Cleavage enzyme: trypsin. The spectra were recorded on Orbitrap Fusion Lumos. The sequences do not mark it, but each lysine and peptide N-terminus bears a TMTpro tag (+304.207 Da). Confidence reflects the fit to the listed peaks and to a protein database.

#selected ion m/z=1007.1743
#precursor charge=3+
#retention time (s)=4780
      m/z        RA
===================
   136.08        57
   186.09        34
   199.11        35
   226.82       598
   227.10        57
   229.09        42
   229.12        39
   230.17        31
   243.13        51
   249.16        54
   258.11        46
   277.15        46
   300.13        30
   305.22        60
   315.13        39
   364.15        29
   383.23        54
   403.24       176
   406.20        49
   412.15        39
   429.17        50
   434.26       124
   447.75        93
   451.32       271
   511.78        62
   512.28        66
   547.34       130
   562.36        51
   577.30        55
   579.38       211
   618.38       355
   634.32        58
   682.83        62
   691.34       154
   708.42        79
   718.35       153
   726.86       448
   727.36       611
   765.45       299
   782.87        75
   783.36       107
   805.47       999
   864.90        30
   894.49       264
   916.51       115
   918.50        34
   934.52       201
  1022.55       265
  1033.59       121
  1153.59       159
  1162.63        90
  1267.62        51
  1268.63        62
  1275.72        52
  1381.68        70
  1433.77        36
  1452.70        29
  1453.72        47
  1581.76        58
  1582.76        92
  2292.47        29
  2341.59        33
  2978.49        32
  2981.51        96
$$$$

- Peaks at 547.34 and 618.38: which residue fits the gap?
  For a gap of 71.04, the match is alanine (A), with residue mass 71.04.

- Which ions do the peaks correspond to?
  451.32 y1 +K; 579.38 y2 +Q; 708.42 y3 +E; 805.47 y4 +P; 403.24 y4^2+; 934.52 y5 +E; 1033.59 y6 +V; 1162.63 y7 +E; 1275.72 y8 +I; 434.26 b1 +E; 547.34 b2 +L; 618.38 b3 +A; 765.45 b4 +F; 894.49 b5 +E; 1022.55 b6 +Q; 1153.59 b7 +M; 1267.62 b8 +N; 1381.68 b9 +N; 1452.70 b10 +A; 1581.76 b11 +E; 562.36 y2-NH3; 916.51 y5-H2O; 186.09 internal NA; 199.11 internal EP-CO; 227.10 internal EP; 229.09 internal NN; 229.12 internal EV; 243.13 internal IE; 249.16 internal YI-CO; 258.11 internal EQ; 277.15 internal YI; 300.13 internal NNA; 315.13 internal NAE; 364.15 internal AEY; 406.20 internal EYI; 429.17 internal NNAE; 136.08 immonium Y; 305.22 intact tag; 1268.63 b8 isotope; 1453.72 b10 isotope; 1582.76 b11 isotope

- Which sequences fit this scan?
  ELAFEQMNNAEYIEVEPEQK
How sure: firm, 99%

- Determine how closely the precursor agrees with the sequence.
  The deviation from the calculated m/z of 1007.1787 is -4.3 ppm.